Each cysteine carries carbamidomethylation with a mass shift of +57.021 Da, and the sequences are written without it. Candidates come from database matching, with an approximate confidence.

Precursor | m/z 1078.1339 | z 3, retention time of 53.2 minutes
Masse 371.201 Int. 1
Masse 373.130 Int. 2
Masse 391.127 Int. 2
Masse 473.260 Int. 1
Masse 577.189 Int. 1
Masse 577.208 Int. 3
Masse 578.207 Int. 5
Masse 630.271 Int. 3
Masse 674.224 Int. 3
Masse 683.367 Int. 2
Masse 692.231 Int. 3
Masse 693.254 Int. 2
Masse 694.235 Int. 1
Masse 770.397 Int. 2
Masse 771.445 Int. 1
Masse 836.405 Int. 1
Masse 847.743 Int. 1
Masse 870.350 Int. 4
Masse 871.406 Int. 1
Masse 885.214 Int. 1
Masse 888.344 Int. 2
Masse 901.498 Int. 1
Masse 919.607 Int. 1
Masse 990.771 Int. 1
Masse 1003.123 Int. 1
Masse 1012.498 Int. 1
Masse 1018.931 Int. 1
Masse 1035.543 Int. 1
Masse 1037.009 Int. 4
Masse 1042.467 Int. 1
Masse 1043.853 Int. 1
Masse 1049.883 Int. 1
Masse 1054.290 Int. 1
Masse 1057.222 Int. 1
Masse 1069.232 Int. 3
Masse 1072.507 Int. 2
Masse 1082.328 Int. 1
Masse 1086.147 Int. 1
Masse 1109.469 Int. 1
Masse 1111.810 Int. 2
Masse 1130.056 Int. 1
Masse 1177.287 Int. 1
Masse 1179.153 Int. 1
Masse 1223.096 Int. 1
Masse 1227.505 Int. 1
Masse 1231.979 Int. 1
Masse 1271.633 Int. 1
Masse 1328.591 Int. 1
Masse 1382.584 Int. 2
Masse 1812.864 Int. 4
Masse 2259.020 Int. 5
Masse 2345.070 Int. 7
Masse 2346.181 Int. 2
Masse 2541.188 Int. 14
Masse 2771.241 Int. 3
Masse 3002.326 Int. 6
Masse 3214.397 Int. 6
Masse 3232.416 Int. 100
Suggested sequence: ETCADDPVSGECVAAWDEVEELSAAASHAR (strong)
Modified residues: only the fixed ones
Calculated mass: 3231.3721 Da
Precursor error: +2.4 ppm
Intensity explained: 68%
Backbone bonds with an ion: 11 of 29
Stretches of unproven order: E1-T2, P7-V8, S9-V13, A15-E20, E21-L22, A24-R30
Labelled peaks:
* 683.367 = y7
* 770.397 = y8
* 1012.498 = y10
* 871.406 = y16^2
* 1812.864 = y17
* 2345.070 = y22
* 2541.188 = y24
* 1328.591 = y25^2
* 2771.241 = y26
* 3002.326 = y28
* 391.127 = b3
* 577.189 = b5
* 692.231 = b6
* 888.344 = b8
* 674.224 = b6-H2O
* 870.350 = b8-H2O
* 3232.416 = prec

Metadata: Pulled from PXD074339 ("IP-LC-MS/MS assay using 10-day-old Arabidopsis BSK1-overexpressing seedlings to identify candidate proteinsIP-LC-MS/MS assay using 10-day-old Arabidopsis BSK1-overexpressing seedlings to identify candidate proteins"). The sample analysed here came from Arabidopsis thaliana. Seedling proteins extracted in sucrose/Tris buffer, anti-GFP magnetic bead immunoprecipitation, DTT reduction, iodoacetamide alkylation, trypsin digestion; Easy-nLC 1200 coupled to timsTOF Pro LC-MS/MS. Sample conditions: material: seedlings; time: 10 days; extract: anti-GFP immunoprecipitation. The peptides result from digestion with trypsin. Fragmentation: CID; instrument: timsTOF Pro.